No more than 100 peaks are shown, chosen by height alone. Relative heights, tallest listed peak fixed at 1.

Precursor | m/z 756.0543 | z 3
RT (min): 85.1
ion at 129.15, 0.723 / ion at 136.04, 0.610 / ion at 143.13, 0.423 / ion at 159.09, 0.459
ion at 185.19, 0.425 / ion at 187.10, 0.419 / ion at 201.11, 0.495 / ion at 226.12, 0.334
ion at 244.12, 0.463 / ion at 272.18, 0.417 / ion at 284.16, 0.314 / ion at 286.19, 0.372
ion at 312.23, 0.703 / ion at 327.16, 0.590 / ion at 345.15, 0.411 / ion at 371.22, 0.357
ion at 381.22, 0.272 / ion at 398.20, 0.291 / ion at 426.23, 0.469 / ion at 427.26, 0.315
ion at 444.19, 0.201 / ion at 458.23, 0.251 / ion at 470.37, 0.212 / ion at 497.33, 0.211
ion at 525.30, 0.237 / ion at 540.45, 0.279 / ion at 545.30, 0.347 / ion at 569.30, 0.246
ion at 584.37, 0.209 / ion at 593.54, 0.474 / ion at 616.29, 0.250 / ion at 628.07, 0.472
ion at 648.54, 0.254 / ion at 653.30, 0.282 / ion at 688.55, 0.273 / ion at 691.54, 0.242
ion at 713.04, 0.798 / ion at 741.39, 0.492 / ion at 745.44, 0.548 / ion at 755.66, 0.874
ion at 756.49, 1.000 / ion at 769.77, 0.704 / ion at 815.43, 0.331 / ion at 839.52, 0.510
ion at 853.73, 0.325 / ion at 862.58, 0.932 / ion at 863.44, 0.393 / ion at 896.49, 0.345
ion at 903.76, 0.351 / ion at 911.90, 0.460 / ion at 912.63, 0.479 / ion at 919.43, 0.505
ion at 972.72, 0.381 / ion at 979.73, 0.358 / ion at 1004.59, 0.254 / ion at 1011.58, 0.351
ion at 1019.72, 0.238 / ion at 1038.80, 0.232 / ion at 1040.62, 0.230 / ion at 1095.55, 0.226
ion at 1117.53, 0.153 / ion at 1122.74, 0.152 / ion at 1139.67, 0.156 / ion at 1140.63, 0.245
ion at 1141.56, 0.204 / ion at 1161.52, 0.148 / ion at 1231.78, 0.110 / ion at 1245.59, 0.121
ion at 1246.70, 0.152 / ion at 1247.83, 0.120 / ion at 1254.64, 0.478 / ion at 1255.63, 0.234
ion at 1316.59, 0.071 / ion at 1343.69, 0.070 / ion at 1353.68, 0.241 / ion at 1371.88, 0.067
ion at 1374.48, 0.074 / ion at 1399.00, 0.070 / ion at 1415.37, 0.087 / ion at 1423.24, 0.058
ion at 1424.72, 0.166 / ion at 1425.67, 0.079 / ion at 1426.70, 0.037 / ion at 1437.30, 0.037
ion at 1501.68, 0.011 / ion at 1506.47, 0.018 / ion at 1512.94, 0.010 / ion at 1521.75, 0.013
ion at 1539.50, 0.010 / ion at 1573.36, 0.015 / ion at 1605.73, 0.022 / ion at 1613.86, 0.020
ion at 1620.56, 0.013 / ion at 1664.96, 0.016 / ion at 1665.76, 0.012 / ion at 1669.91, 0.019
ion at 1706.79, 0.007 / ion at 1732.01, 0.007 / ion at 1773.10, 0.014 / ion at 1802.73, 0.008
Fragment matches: 312.23 = y2 +HR | 540.45 = y4 +LD | 653.30 = y5 +I | 839.52 = y7 +VS | 896.49 = y8 +G | 1011.58 = y9 +D | 1140.63 = y10 +E | 381.22 = y10^3 | 1254.64 = y11 +N | 628.07 = y11^2 | 1353.68 = y12 +V | 1424.72 = y13 +A | 713.04 = y13^2 | 769.77 = y14^2 +I | 862.58 = y15^2 +W | 244.12 = b2 +EN | 345.15 = b3 +T | 444.19 = b4 +V | 1613.86 = b15 | 226.12 = b2-H2O | 426.23 = b4-H2O | 525.30 = b5-H2O | 327.16 = b3-H2O or y5^2 | 911.90 = y16^2 or b17-H2O^2 | 159.09 = immonium W | 1141.56 = y10+i | 1425.67 = y13+i
Possible identities:
- ENTVVWIAVNEDGVSILDHR | 0.99
Modifications: none; Calculated mass: 2265.1390 Da; Mass error: +0.9 ppm; Matched intensity: 38%; Bond coverage: 15 of 19; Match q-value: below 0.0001; Taxon: Mus musculus; Measured neutral mass: 2265.141 Da; Order not fixed by the main ion series: E1-N2, V14-S15, L17-D18, H19-R20

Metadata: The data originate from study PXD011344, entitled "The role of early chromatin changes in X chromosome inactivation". The analysed material came from Mus musculus. Experimental condition: strain: TX1072 female embryonic stem cell line or derived clone; material: embryonic stem cell nuclear extract; extract: anti-FLAG immunoprecipitation, on-bead digest. Proteolysis was carried out with trypsin. These are HCD spectra acquired on Orbitrap Fusion. The fragment scans are low resolution (about ±0.5 m/z).